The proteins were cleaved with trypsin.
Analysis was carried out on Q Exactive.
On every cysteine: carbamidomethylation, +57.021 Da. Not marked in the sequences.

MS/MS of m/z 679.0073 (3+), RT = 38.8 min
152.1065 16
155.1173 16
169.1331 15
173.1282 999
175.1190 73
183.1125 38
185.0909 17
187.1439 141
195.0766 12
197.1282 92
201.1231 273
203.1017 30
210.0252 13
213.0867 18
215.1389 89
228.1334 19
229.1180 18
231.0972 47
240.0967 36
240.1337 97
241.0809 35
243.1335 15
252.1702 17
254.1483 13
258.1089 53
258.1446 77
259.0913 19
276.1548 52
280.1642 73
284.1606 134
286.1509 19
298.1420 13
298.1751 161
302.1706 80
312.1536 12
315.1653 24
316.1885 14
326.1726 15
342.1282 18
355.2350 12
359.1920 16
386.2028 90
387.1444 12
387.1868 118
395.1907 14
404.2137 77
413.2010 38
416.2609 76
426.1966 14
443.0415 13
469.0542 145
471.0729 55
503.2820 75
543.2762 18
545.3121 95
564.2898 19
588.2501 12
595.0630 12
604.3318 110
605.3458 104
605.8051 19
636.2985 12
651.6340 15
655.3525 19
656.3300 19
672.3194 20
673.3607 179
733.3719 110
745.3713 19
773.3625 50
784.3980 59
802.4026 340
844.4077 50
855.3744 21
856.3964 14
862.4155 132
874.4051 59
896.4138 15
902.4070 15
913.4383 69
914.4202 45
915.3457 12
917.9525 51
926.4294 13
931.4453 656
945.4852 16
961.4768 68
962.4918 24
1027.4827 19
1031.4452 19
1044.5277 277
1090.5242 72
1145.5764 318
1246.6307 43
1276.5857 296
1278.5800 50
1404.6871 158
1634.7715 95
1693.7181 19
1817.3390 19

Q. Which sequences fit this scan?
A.
1) TVTVTEKGEEVQ(deam)ETVQEK	99%

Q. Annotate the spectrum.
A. {"a2": 173.1282, "b2-H2O": 183.1125, "b2": 201.1231, "int. TE-CO": 203.1017, "int. TE-H2O": 213.0867, "int. VQ": 228.1334, "int. EV": 229.1180, "int. TE": 231.0972, "int. QE-H2O": 240.0967, "int. EE-H2O": 241.0809, "int. QE": 258.1089, "y2-H2O": 258.1446, "int. EE": 259.0913, "y2": 276.1548, "b3-H2O": 284.1606, "b3": 302.1706, "int. EKG": 315.1653, "int. TEK": 359.1920, "y3-H2O": 386.2028, "y3-NH3": 387.1868, "y3": 404.2137, "y4": 503.2820, "y5": 604.3318, "y6": 733.3719, "y7-H2O": 844.4077, "y7": 862.4155, "y16 2+": 917.9525, "b9": 945.4852, "y8": 961.4768, "y9": 1090.5242, "y11": 1276.5857, "y12": 1404.6871, "y14": 1634.7715}

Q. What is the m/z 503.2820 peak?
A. What appears at m/z 503.2820 is y4, namely the last 4 residues (VQEK), charge 1+.

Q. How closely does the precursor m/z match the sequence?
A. The calculated m/z is 679.0074, so the error is -0.2 ppm.